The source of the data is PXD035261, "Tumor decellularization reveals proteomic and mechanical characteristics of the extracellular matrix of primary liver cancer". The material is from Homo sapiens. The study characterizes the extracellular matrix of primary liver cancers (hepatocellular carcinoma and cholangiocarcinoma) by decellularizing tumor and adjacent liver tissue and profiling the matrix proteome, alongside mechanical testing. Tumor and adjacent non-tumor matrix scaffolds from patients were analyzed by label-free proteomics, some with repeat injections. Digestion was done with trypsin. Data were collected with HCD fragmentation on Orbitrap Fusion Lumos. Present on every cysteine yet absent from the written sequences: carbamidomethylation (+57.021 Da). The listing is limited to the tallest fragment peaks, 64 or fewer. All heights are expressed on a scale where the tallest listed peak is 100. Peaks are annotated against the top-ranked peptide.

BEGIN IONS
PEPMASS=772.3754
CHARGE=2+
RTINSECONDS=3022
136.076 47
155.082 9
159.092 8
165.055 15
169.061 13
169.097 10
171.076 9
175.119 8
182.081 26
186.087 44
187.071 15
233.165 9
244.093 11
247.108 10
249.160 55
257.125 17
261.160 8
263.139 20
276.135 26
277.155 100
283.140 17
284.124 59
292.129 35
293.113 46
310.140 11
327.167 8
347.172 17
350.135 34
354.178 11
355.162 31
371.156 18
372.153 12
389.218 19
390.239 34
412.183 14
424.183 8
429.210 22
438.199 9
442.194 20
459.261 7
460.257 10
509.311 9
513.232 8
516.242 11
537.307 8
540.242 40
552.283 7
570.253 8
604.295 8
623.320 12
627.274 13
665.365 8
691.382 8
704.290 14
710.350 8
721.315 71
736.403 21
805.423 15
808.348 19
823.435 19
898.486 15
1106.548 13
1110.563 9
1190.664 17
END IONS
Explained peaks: [(182.081, "y1 +Y"), (310.140, "y2 +Q"), (438.199, "y4 +AG"), (721.315, "y7 +PAD"), (808.348, "y8 +S"), (277.155, "b2 +LY"), (390.239, "b3 +I"), (537.307, "b4 +F"), (665.365, "b5 +Q"), (736.403, "b6 +A"), (823.435, "b7 +S"), (1106.548, "b10 +PAD"), (292.129, "y2-H2O"), (293.113, "y2-NH3"), (350.135, "y3-NH3"), (704.290, "y7-NH3"), (805.423, "b7-H2O"), (249.160, "a2"), (509.311, "a4"), (169.097, "internal PA"), (186.087, "internal GQ"), (187.071, "internal AD"), (233.165, "internal IF-CO"), (244.093, "internal DAG"), (257.125, "internal AGQ"), (261.160, "internal IF"), (276.135, "internal FQ"), (284.124, "internal PAD"), (327.167, "internal ASPA"), (347.172, "internal FQA"), (355.162, "internal PADA"), (371.156, "internal SPAD"), (372.153, "internal DAGQ"), (389.218, "internal IFQ"), (412.183, "internal PADAG"), (460.257, "internal IFQA"), (540.242, "internal PADAGQ"), (552.283, "internal YIFQ"), (136.076, "imm Y")]
Potential peptides:
#1 LYIFQASPADAGQY (0.99)
Modifications: none | Formula: C72H102N16O22 | Calculated mass: 1542.7355 Da | Cleavages seen: 9 of 13 | Species: Homo sapiens | Cleavage: one end was not made by the enzyme | Order taken from the database: L1-Y2, P8-D10, A11-G12